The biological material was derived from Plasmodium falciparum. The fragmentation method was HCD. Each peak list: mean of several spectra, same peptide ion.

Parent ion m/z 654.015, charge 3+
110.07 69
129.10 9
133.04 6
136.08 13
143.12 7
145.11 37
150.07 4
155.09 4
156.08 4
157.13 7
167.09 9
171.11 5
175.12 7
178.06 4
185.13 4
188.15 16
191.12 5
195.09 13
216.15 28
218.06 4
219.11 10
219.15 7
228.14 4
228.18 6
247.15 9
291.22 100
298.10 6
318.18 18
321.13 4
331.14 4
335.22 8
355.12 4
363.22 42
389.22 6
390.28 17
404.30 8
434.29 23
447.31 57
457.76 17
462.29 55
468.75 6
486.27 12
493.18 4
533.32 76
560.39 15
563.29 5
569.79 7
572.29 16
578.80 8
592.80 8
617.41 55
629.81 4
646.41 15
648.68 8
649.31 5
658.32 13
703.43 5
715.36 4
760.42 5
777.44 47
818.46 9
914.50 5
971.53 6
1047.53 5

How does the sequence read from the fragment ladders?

The 3+ precursor at m/z 654.015 corresponds to a neutral mass of 1959.023 Da.

y ladder (C-terminus first), start = water + proton (19.018):
y1 291.22: +272.20 = K(+144.10)
y2 390.28: +99.06 = V
y3 447.31: +57.03 = G
y4 560.39: +113.08 = L/I
y5 617.41: +57.02 = G
y 777.44: +160.03 = a gap consistent with C + G
y 914.50: +137.06 = H
y 971.53: +57.03 = G
Mass difference, last y ion to MH+: 988.50 = a gap, left open

b series | from N-terminus | start H+ (1.007):
b1 216.15: +215.14 = A with the terminal +144.10
b2 363.22: +147.07 = F
b3 462.29: +99.07 = V
b4 533.32: +71.03 = A
b5 646.41: +113.09 = L/I
b6 703.43: +57.02 = G
b7 818.46: +115.03 = D

From b 818.46, y 971.53 and the neutral mass: 171.05 = a gap consistent with G + N

Combined: (+144.10)-AFVALGD[171.05]GH[160.03]GLGVK(+144.10). These steps give only the mass of each gap. Mass does not tell L from I, so L stands for either.

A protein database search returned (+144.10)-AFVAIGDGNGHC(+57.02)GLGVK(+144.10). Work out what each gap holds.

GN weighs 171.064, for the gap of 171.05.
C(+57.02) weighs 160.031, for the gap of 160.03.
Calculated mass 1959.024 Da; observed 1959.023 Da.

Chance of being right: 99%
Fragment assignments: imm. H = 110.07 | imm. C(cam) = 133.04 | int VA-CO = 143.12 | tag ion = 145.11 | int AI-CO = 157.13 | int GH-CO = 167.09 | int VA = 171.11 | int AI = 185.13 | a1+ = 188.15 | int GH = 195.09 | b1+ = 216.15 | int C(+57.02)G = 218.06 | int FV-CO = 219.15 | int GLG = 228.14 | int FV = 247.15 | y1+ = 291.22 | int HC(+57.02) = 298.10 | int FVA = 318.18 | int C(+57.02)GL = 331.14 | a2+ = 335.22 | int GHC(+57.02) = 355.12 | b2+ = 363.22 | y2+ = 390.28 | a3+ = 434.29 | y3+ = 447.31 | y7++ = 457.76 | b3+ = 462.29 | y8++ = 486.27 | b4+ = 533.32 | y4+ = 560.39 | y10-NH3++ = 563.29 | y5+ = 617.41 | b5+ = 646.41 | y12-NH3++ = 649.31 | b6+ = 703.43 | y6-NH3+ = 760.42 | y6+ = 777.44 | b7+ = 818.46 | y7+ = 914.50 | y8+ = 971.53